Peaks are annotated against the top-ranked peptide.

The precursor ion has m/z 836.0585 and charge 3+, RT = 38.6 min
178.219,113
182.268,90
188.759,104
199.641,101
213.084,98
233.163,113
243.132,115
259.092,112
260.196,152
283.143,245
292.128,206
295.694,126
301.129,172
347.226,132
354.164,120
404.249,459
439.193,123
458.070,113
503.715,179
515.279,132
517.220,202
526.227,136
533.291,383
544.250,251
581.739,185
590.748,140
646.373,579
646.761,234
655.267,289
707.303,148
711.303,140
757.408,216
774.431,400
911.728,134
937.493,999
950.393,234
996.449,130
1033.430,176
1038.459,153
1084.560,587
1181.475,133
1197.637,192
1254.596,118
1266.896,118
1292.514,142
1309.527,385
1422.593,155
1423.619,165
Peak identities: 260.196 [y2 +IK], 347.226 [y3 +S], 404.249 [y4 +G], 533.291 [y5 +E], 646.373 [y6 +L], 774.431 [y7 +Q], 937.493 [y8 +Y], 1084.560 [y9 +F], 1197.637 [y10 +L], 544.250 [b4], 707.303 [b5 +Y], 354.164 [b5²⁺], 950.393 [b7 +NE], 526.227 [b8²⁺ +T], 590.748 [b9²⁺ +E], 1309.527 [b10 +E], 655.267 [b10²⁺], 1422.593 [b11 +L], 515.279 [y5-H2O], 757.408 [y7-NH3], 1033.430 [b8-H2O], 517.220 [b8-H2O²⁺], 581.739 [b9-H2O²⁺], 1292.514 [b10-NH3], 646.761 [b10-NH3²⁺], 243.132 [int(EL)], 259.092 [int(EE)], 292.128 [int(YQ)], 301.129 [int(YH)], 439.193 [int(FYQ)]
Rank 1: KDYHYNETEELFYQLEGSIK, 0.99
Modifications: none | Mass error: -6.5 ppm | Backbone bonds with an ion: 14 of 19 | Protein match: 3-hydroxyanthranilate 3,4-dioxygenase (nbaC, A5FKM0) | Position in protein: 48-67 | Protein's organism: Flavobacterium johnsoniae | Neutral mass: 2505.154 Da | Residues whose order the peaks leave open: K1-H4, N6-E7, I19-K20

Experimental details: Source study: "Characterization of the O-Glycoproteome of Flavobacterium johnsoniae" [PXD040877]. The sample under study is from Flavobacterium johnsoniae UW101. Sample conditions: strain: UW101; material: soluble fraction; extract: SDS-PAGE gel bands, trypsin digest. The digestion used trypsin. Acquired on Orbitrap Fusion Lumos.